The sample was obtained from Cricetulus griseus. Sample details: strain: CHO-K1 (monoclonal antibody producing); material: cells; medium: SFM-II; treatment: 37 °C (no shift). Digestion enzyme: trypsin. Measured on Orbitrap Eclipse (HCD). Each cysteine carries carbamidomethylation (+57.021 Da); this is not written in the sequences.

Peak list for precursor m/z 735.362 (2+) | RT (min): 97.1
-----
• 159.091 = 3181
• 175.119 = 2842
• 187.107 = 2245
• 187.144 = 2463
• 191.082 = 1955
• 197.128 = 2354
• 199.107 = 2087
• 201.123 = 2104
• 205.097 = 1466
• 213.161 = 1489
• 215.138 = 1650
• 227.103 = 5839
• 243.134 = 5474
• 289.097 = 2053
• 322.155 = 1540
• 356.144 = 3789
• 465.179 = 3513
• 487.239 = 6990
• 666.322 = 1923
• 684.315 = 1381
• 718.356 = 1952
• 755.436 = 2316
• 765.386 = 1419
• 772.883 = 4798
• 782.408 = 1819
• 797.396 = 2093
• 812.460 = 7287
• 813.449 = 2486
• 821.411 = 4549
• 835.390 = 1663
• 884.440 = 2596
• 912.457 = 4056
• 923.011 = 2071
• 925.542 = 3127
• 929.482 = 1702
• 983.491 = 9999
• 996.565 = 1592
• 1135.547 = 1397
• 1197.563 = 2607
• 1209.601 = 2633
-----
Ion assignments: 187.107 b2 | 243.134 y2-H2O | 356.144 PEE internal | 487.239 y4 | 765.386 b7 | 912.457 b8 | 983.491 b9
First choice: VSLDVNHFAPEEL, 85% / none of these, 15%
Modified residues: none; Theoretical neutral mass: 1468.7198 Da; Bond coverage: 4 of 12; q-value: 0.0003; Taxon: Cricetulus griseus; Peptide ends: one end was not made by the enzyme